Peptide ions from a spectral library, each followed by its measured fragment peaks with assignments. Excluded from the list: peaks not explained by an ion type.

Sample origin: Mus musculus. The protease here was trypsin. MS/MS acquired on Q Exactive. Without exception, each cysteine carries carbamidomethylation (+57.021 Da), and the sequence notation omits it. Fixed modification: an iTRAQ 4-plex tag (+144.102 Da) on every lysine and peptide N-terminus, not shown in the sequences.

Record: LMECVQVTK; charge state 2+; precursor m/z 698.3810
101.071 / 4 imm Q
133.043 / 4 imm C(cam)
145.109 / 72 whole tag
200.140 / 4 internal VQ-28
228.134 / 10 internal VQ
230.198 / 27 a1
232.111 / 7 internal CV-28
258.193 / 50 b1
260.106 / 8 internal CV
261.090 / 5 internal ME
290.081 / 7 internal EC
291.215 / 77 y1
371.139 / 5 internal ECV-18
374.252 / 6 y2-18
388.165 / 15 internal CVQ
389.147 / 4 internal ECV
389.236 / 15 b2
392.262 / 100 y2
421.121 / 15 internal MEC
473.318 / 5 y3-18
490.281 / 10 a3
491.331 / 45 y3
518.277 / 45 b3
520.189 / 5 internal MECV
601.380 / 12 y4-18
602.363 / 25 y4-17
619.389 / 29 y4
650.312 / 15 a4
678.307 / 43 b4
718.459 / 21 y5
749.383 / 7 a5
777.376 / 22 b5
877.435 / 4 a6
878.491 / 26 y6
905.435 / 27 b6
989.522 / 6 y7-18
1004.507 / 5 b7
1007.534 / 21 y7
1138.572 / 30 y8
Conf.: confident, 99%

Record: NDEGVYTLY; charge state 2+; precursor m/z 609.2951
136.076 / 69 imm Y
145.108 / 31 whole tag
182.081 / 19 y1
187.144 / 14 internal TL-28
197.128 / 3 internal TL-18
215.139 / 5 internal TL
247.108 / 13 internal YT-18
259.152 / 7 b1
265.118 / 5 internal YT
295.166 / 7 y2
374.179 / 24 b2
475.227 / 4 a3
503.221 / 17 b3
560.243 / 68 b4
631.317 / 33 a5
641.299 / 5 b5-18
659.312 / 100 b5
794.381 / 7 a6
822.376 / 25 b6
905.413 / 32 b7-18
923.425 / 4 b7
Conf.: confident, 99%